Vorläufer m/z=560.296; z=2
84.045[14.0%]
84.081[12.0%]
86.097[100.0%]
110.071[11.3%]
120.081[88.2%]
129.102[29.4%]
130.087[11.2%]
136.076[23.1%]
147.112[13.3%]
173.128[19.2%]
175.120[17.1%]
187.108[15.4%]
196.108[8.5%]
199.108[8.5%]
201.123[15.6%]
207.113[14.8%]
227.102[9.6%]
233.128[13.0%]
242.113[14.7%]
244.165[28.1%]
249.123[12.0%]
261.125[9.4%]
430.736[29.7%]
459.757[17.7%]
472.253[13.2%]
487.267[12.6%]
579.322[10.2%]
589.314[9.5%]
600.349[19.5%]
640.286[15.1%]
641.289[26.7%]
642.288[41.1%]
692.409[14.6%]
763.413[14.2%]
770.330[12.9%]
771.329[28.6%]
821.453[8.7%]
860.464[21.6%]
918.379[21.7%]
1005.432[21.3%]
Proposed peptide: GTTPYIGWPK (confidence 99%)
Modified residues: none
Molecular formula: C54H78N12O14
Share of listed intensity explained: 41%
Bond coverage: 6 of 9
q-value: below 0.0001
Annotated peaks: [(84.081, "K-NH3 immonium"), (86.097, "L/I immonium"), (129.102, "y1-H2O+"), (130.087, "y1-NH3+"), (136.076, "Y immonium"), (147.112, "y1+"), (242.113, "b3-H2O+"), (244.165, "y2+"), (430.736, "y7++"), (472.253, "y8-H2O++"), (487.267, "y4+"), (600.349, "y5+"), (763.413, "y6+"), (860.464, "y7+")]

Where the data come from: The biological material was derived from Maribacter sp. MAR_2009_72. Sample conditions: strain: MAR_2009_72 (DSM 29384); material: cells; medium: HaHa_100V with 0.3 g/L casamino acids; treatment: galactose; dose: 2 g/L; time: harvest at OD600 0.25. The peptides result from digestion with trypsin. Acquisition: HCD on Q Exactive HF.